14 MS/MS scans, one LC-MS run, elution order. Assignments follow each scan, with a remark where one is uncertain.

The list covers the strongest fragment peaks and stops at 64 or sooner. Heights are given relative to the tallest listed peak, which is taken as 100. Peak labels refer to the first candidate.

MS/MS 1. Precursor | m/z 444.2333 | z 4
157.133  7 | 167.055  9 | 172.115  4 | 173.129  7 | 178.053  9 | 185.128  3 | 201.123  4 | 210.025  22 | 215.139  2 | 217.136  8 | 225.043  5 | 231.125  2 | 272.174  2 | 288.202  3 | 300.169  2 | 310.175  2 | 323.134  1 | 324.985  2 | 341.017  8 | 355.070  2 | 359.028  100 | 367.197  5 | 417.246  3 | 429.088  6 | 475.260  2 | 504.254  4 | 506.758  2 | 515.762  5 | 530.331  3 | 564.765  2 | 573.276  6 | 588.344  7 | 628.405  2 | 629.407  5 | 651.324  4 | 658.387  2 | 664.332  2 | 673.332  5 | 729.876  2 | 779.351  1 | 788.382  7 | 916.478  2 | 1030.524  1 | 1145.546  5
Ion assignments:
310.18 → y2
367.20 → y3
504.25 → y4
651.32 → y5
788.38 → y6
916.48 → y7
1030.52 → y8
515.76 → y8²⁺
1145.55 → y9
573.28 → y9²⁺
673.33 → y11²⁺
729.88 → y12²⁺
185.13 → b2
564.77 → y9-NH3²⁺
664.33 → y11-H2O²⁺
157.13 → a2
Leading candidate: LAMLSIN(+0.98)NKHFHGYK
Match confidence: firm
Molecular formula: C81H124N22O21S
Monoisotopic mass: 1772.9032 Da

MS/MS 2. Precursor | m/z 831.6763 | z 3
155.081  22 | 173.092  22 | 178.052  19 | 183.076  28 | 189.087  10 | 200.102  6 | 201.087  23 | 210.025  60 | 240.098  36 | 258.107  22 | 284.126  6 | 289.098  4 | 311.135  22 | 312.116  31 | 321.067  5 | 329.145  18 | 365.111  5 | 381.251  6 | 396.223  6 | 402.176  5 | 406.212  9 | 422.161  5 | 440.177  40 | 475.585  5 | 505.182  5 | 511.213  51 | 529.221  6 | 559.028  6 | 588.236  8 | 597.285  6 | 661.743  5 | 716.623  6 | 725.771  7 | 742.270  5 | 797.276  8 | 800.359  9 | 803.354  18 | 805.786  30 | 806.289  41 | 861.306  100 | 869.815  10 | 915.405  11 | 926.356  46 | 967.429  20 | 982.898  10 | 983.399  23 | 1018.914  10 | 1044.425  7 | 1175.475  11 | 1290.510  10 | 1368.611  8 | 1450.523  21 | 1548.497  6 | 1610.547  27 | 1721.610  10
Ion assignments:
406.21 → y3
800.36 → y6
915.41 → y7
1044.43 → y8
1175.48 → y9
588.24 → y9²⁺
1290.51 → y10
1450.52 → y11
725.77 → y11²⁺
1610.55 → y12
805.79 → y12²⁺
869.82 → y13²⁺
926.36 → y14²⁺
982.90 → y15²⁺
201.09 → b2
529.22 → b5
797.28 → y12-NH3²⁺
1721.61 → y13-NH3
861.31 → y13-NH3²⁺
183.08 → b2-H2O
312.12 → b3-H2O
440.18 → b4-H2O
511.21 → b5-H2O
173.09 → a2
200.10 → internal QA
240.10 → internal EQ-H2O
258.11 → internal EQ
311.14 → internal AEQ-H2O
321.07 → internal C(+57.02)C(+57.02)
329.15 → internal AEQ
402.18 → internal LQC(+57.02)
806.29 → y12²⁺ isotope
983.40 → y15²⁺ isotope
Leading candidate: EAEQALLQC(+57.02)C(+57.02)DMEDH(+57.02)AEC(+57.02)VK
Match confidence: fair
Competing matches: EAEQALLQC(+57.02)C(+57.02)DMEDHAE(+57.02)C(+57.02)VK, speculative

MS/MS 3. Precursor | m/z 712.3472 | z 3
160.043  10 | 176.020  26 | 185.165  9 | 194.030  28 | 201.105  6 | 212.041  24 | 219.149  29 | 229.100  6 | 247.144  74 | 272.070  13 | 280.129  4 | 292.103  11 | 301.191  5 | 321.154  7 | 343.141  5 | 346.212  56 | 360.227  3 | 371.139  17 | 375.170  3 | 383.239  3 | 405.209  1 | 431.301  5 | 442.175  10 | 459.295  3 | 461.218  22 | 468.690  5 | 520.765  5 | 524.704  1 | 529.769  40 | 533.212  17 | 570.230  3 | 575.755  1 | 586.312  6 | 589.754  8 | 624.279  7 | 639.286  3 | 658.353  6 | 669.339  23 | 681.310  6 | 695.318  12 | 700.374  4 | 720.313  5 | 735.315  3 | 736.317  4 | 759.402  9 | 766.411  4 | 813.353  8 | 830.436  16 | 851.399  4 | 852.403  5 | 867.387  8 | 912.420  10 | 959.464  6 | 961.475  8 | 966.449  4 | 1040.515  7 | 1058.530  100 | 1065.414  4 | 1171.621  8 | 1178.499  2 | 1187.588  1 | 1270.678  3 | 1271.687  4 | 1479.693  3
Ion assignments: none
Leading candidate: no reliable match

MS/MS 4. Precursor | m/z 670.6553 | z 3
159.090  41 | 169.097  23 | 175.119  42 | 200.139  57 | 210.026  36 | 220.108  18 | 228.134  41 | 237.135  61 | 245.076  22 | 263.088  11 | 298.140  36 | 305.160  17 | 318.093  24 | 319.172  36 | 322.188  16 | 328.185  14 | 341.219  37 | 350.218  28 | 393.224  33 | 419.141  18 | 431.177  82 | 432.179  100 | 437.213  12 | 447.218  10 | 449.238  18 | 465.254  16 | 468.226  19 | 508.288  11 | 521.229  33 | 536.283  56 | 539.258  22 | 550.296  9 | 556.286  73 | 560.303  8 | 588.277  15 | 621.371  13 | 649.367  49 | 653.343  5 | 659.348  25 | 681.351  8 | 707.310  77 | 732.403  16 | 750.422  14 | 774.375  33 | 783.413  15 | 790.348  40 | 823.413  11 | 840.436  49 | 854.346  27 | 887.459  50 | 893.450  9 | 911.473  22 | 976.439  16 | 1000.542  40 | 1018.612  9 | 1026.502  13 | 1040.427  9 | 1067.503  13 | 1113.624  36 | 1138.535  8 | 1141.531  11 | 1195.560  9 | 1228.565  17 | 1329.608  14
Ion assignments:
175.12 → y1
322.19 → y2
437.21 → y3
536.28 → y4
1195.56 → y10
305.16 → y2-NH3
Leading candidate: ADTKAYYFAEPQSVDFR selected as M+2
Match confidence: fair

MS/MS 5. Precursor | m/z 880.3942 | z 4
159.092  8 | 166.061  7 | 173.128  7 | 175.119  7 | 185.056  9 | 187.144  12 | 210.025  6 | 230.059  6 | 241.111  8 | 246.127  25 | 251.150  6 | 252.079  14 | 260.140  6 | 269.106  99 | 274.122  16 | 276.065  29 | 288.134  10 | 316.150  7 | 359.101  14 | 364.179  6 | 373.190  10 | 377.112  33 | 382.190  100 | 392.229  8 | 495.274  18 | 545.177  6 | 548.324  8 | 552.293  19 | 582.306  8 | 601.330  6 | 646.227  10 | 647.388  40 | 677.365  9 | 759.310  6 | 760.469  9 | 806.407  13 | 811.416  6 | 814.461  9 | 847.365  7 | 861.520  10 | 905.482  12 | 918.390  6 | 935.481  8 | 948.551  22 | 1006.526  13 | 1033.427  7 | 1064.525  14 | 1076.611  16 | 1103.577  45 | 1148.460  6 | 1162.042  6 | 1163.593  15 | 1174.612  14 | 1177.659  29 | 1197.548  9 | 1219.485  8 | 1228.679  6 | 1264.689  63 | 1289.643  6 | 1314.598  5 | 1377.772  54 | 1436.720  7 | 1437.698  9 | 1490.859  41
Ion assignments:
548.32 → y4
677.37 → y5
806.41 → y6
905.48 → y7
1006.53 → y8
1103.58 → y9
552.29 → y9²⁺
1174.61 → y10
1289.64 → y11
847.37 → y14²⁺
1197.55 → y21²⁺
1314.60 → y23²⁺
276.07 → b2
377.11 → b3
359.10 → b3-H2O
545.18 → b4-H2O
646.23 → b5-H2O
759.31 → b6-H2O
159.09 → W immonium
Leading candidate: C(+57.02)DTWTINSFADGESKIDC(+57.02)Q(+0.98)DAPTVEEC(+57.02)IKK
Match confidence: tentative
Competing matches: C(+57.02)DTWTINSFADGESKIDC(+57.02)QDAPTVEEC(+57.02)IKK selected as M+1, speculative

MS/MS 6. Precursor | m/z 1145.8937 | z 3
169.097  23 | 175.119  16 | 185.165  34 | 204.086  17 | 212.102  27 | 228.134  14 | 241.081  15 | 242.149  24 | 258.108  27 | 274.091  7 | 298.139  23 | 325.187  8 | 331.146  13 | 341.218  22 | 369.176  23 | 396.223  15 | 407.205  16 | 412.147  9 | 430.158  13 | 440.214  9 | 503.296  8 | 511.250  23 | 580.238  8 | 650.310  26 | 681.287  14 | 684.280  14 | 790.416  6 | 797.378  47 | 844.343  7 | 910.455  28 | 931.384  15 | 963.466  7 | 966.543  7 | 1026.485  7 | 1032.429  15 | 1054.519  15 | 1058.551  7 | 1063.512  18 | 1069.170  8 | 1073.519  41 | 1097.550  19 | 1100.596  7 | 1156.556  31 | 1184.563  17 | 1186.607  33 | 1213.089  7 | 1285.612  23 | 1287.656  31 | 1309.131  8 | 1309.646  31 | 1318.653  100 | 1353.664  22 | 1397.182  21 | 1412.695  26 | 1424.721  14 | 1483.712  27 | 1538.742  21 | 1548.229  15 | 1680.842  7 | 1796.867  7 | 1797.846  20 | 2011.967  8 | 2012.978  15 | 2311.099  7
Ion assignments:
175.12 → y1
407.21 → y3
650.31 → y5
797.38 → y6
910.46 → y7
1073.52 → y8
1186.61 → y9
1287.66 → y10
1424.72 → y11
1797.85 → y14
963.47 → y15²⁺
2012.98 → y16
1063.51 → y17²⁺
1156.56 → y19²⁺
1213.09 → y20²⁺
1318.65 → y22²⁺
1483.71 → y26²⁺
1548.23 → y27²⁺
341.22 → b3
2011.97 → b19
1054.52 → y17-H2O²⁺
1309.65 → y22-H2O²⁺
185.17 → a2
169.10 → internal AP
212.10 → internal PN
228.13 → internal NI
242.15 → internal LQ
258.11 → internal QE
325.19 → internal PNI
396.22 → internal APNI
430.16 → internal QEGD
511.25 → internal PNIAD
Leading candidate: VLQEGDSAPNIADLSKEEN(+0.98)HTLYIFGWMTR
Match confidence: fair

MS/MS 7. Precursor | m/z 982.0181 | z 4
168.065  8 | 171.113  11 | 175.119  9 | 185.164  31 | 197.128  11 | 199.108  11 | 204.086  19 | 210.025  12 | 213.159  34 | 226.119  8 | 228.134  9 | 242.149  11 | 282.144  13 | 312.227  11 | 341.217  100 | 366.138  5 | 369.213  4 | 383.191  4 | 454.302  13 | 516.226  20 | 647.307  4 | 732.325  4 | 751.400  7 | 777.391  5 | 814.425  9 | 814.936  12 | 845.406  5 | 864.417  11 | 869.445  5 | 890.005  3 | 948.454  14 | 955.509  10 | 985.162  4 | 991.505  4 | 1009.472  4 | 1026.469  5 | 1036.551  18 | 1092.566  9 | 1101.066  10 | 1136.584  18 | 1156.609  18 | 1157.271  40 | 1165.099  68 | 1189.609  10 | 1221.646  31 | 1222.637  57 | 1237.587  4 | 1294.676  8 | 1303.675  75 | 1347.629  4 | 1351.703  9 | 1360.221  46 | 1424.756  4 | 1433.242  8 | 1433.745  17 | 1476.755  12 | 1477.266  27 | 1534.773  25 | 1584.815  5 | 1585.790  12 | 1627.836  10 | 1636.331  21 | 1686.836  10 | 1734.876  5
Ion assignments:
175.12 → y1
1157.27 → y30³⁺
228.13 → b2
341.22 → b3
454.30 → b4
1534.77 → b27²⁺
1433.75 → y12-NH3
1424.76 → y25-NH3²⁺
282.14 → internal PSP
369.21 → internal LPAS
Leading candidate: NLILPSPYC(+57.02)RGWGVLPASKSYITEFAFFLLLGHR selected as M+2
Match confidence: tentative

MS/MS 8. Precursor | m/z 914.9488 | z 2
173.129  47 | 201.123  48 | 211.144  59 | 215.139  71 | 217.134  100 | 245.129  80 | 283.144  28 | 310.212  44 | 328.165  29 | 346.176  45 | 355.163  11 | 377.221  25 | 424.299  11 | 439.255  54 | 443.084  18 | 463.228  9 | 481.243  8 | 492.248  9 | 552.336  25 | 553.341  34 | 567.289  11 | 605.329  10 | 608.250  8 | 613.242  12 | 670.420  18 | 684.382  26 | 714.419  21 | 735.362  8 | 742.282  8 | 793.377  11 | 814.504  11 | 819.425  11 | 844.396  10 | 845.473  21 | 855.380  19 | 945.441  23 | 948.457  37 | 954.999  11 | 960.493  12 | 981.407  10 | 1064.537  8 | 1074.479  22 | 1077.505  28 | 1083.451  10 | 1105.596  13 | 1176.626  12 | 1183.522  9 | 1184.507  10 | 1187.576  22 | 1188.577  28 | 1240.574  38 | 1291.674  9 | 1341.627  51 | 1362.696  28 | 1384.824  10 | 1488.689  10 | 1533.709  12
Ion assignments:
377.22 → y3
492.25 → y4
605.33 → y5
819.43 → y7
948.46 → y8
1077.51 → y9
1240.57 → y10
1341.63 → y11
1488.69 → y12
793.38 → y13²⁺
215.14 → a2
328.17 → internal PFT-H2O
346.18 → internal PFT
Leading candidate: EIPFTYEEDVLDMVK selected as M+1
Match confidence: good
Molecular formula: C83H126N16O28S
Monoisotopic mass: 1826.8648 Da

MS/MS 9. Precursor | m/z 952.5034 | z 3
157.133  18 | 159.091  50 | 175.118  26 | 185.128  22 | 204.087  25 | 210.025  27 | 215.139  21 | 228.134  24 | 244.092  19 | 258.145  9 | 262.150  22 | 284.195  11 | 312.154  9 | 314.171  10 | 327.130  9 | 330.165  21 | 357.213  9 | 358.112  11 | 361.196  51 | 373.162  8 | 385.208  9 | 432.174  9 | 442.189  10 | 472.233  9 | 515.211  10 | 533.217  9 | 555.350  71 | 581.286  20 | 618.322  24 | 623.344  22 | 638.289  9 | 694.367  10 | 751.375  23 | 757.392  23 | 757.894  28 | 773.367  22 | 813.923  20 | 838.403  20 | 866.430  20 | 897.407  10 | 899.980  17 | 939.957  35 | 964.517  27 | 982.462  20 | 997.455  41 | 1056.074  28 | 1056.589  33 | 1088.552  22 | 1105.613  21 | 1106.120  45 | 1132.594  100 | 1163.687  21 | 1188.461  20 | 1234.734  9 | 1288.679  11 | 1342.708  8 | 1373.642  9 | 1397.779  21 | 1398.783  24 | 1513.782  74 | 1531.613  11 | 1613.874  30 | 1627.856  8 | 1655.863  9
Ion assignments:
555.35 → y5
1163.69 → y10
1234.73 → y11
1397.78 → y12
1613.87 → y14
1056.07 → y19²⁺
1105.61 → y20²⁺
432.17 → b4
533.22 → b5
515.21 → b5-H2O
1106.12 → y20²⁺ isotope
1398.78 → y12 isotope
Leading candidate: STQDTIVALEALSEYALNRPQPPITK
Match confidence: good
Molecular formula: C126H207N33O42
Monoisotopic mass: 2854.5076 Da

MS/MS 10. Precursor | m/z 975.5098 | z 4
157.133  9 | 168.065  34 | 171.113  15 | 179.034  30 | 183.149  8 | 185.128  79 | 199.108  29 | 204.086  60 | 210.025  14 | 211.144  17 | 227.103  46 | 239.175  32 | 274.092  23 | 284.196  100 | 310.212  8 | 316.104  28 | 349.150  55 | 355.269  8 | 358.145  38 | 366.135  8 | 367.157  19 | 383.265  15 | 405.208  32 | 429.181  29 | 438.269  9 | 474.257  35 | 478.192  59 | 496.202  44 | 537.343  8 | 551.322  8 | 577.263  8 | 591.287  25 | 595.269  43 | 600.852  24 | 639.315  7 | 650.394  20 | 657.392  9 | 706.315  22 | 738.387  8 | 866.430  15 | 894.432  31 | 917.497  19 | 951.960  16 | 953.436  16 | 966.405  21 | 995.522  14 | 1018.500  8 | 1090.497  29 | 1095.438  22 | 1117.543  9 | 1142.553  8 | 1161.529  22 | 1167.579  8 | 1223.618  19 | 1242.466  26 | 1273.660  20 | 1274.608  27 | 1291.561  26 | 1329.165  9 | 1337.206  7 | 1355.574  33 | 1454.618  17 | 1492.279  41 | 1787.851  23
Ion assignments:
474.26 → y4
953.44 → y8
185.13 → b2
284.20 → b3
383.27 → b4
738.39 → b7-H2O
157.13 → a2
355.27 → a4
Leading candidate: LAVVPEM(+15.99)APLLQVLVYSMLPSETVIAYSMNFPTEK selected as M+2
Match confidence: tentative
Competing matches: LAVVPEMAPLLQVLVYSM(+15.99)LPSETVIAYSMNFPTEK selected as M+2, speculative

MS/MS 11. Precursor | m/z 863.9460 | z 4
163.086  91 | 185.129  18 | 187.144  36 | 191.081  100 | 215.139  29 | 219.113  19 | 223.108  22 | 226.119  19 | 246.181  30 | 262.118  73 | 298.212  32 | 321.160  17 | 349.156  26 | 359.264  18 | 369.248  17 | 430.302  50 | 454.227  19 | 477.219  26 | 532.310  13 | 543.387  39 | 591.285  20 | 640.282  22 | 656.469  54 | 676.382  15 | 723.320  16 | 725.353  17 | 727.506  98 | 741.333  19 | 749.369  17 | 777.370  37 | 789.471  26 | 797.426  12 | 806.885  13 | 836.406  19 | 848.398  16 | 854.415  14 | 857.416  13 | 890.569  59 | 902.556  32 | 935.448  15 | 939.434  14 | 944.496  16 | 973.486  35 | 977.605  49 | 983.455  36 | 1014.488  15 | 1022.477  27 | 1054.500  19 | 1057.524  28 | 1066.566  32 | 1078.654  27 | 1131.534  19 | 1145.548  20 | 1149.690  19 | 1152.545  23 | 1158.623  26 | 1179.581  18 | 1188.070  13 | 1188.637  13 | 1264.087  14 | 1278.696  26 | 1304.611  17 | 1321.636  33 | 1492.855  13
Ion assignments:
246.18 → y2
359.26 → y3
430.30 → y4
543.39 → y5
656.47 → y6
727.51 → y7
890.57 → y8
977.61 → y9
1078.65 → y10
1149.69 → y11
1492.86 → y14
1066.57 → y20²⁺
191.08 → b1
262.12 → b2
349.16 → b3
939.43 → b8
1321.64 → b11
1152.55 → b20²⁺
1188.07 → b21²⁺
1304.61 → b11-NH3
1022.48 → b18-H2O²⁺
163.09 → a1
321.16 → a3
185.13 → internal AL
187.14 → internal TL-CO
215.14 → internal TL
226.12 → internal PQ
298.21 → internal ALL
369.25 → internal ALLA
454.23 → internal PQLD
477.22 → internal PGGHQ
591.29 → internal PQLDH
640.28 → internal PGGHQY
777.37 → internal PQLDHW
Leading candidate: (+43.01)-FASPQLDHWPVPGGHQYTLEATSYALLALVK
Match confidence: good
Molecular formula: C161H238N40O45
Monoisotopic mass: 3451.7565 Da

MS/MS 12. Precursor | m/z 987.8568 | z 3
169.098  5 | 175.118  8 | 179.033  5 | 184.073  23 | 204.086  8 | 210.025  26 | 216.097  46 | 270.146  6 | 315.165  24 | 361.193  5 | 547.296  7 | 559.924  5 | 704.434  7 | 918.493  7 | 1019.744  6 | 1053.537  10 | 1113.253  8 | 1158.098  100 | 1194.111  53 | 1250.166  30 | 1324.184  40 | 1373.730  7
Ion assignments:
175.12 → y1
547.30 → y4
1158.10 → y22²⁺
1250.17 → y24²⁺
216.10 → b2
315.17 → b3
169.10 → internal AP
Leading candidate: TNVFLAPISISAVLTQLSMGASPDRSER selected as M+1
Match confidence: tentative

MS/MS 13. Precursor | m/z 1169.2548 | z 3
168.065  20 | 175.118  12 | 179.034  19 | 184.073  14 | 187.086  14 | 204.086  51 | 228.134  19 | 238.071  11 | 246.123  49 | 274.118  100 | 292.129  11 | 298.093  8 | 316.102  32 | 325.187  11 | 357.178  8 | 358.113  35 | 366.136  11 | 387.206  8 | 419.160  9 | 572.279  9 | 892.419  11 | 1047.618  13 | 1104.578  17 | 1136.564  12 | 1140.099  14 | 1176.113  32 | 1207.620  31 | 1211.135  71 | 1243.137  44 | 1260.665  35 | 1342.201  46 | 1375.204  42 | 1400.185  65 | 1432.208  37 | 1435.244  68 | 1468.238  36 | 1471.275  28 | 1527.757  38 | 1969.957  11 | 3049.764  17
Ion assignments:
175.12 → y1
1136.56 → y19²⁺
1207.62 → y21²⁺
1243.14 → y22²⁺
274.12 → b2
387.21 → b3
572.28 → b5
228.13 → y4-NH3²⁺
1104.58 → y19-CH4SO²⁺
1211.14 → y22-CH4SO²⁺
246.12 → a2
Leading candidate: SWLNAADYVAAAYFQSSLNNSVLFM(+15.99)RPLPSR selected as M+1
Match confidence: tentative

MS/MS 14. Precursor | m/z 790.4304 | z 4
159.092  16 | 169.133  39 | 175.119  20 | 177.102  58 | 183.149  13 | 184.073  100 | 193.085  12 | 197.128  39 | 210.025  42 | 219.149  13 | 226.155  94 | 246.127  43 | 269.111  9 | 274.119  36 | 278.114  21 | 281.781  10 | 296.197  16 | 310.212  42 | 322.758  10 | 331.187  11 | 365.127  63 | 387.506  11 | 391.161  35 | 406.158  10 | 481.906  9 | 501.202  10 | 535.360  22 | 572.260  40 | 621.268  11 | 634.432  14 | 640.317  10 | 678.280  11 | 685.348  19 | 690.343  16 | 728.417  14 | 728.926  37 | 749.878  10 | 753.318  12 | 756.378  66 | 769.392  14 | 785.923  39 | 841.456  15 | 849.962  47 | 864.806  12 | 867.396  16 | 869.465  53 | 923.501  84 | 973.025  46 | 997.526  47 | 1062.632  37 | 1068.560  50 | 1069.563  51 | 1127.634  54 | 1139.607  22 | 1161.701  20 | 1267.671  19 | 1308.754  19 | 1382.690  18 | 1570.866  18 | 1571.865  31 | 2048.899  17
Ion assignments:
1062.63 → y9
1161.70 → y10
1308.75 → y11
728.42 → y12²⁺
1570.87 → y13
785.92 → y13²⁺
849.96 → y14²⁺
923.50 → y15²⁺
973.03 → y16²⁺
1127.63 → y19²⁺
365.13 → b3
678.28 → b6
841.46 → y14-NH3²⁺
177.10 → a2
310.21 → internal PLV
391.16 → internal FQD
535.36 → internal PKPLV
634.43 → internal PKPLVV
728.93 → y12²⁺ isotope
1571.87 → y13 isotope
Leading candidate: GFC(+57.02)IAEPKPLVVFQDFFVSLRLPYSVK selected as M+2
Match confidence: good
Molecular formula: C152H230N34O37S
Monoisotopic mass: 3155.6882 Da

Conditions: Material from Salmo salar was analysed. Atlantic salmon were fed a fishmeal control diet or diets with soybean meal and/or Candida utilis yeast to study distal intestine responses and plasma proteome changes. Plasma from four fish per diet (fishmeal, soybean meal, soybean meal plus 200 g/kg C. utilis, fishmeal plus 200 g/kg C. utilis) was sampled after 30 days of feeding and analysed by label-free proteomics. Plasma diluted to 40 µg protein, in-solution trypsin digestion, ZipTip C18 cleanup; nanoLC on 50 cm Acclaim PepMap C18 coupled to Q Exactive, DDA top-10 HCD, label-free MS1 quantification with MaxQuant. Experimental condition: material: blood plasma. enzyme=trypsin. The instrument in this experiment was Q Exactive.